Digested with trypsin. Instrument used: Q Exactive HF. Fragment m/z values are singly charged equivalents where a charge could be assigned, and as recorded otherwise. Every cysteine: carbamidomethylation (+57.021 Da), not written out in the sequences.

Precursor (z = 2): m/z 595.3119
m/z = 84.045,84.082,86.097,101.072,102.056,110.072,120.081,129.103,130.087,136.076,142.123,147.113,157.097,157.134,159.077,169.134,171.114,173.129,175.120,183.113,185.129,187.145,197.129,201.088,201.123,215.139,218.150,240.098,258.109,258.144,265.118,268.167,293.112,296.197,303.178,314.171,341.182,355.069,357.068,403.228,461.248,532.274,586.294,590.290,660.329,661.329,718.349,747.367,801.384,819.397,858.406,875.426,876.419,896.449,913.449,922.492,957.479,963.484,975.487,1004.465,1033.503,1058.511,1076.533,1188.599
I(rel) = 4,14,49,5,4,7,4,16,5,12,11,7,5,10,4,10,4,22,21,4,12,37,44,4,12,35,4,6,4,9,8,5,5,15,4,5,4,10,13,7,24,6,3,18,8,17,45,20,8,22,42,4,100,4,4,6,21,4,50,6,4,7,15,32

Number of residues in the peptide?
The peptide has 12 residues.

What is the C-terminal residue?
Residue: arginine (R).

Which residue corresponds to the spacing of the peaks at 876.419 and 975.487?
Between the peaks lies a gap of 99.068, matching valine (V), for which the residue mass is 99.068.

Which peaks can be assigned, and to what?
175.120 = y1+ +R | 303.178 = y2+ +Q | 461.248 = y4+ +GT | 590.290 = y5+ +E | 661.329 = y6+ +A | 718.349 = y7+ +G | 819.397 = y8+ +T | 876.419 = y9+ +G | 975.487 = y10+ +V | 1076.533 = y11+ +T | 215.139 = b2+ +IT | 801.384 = y8-H2O+ | 858.406 = y9-H2O+ | 957.479 = y10-H2O+ | 197.129 = b2-H2O+ | 296.197 = b3-H2O+ | 187.145 = a2+ | 129.103 = int VG-CO | 157.097 = int VG | 159.077 = int GT | 173.129 = int TV-CO | 183.113 = int TV-H2O | 201.088 = int AE | 201.123 = int TV | 240.098 = int GAE-H2O | 258.109 = int GAE | 258.144 = int TVG | 84.045 = imm. E-H2O | 86.097 = imm. L/I | 101.072 = imm. Q | 102.056 = imm. E

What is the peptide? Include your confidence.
{"ITVGTGAEGTQR": "99%"}

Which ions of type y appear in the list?
y1, y2, y4, y5, y6, y7, y8, y9, y10 and y11.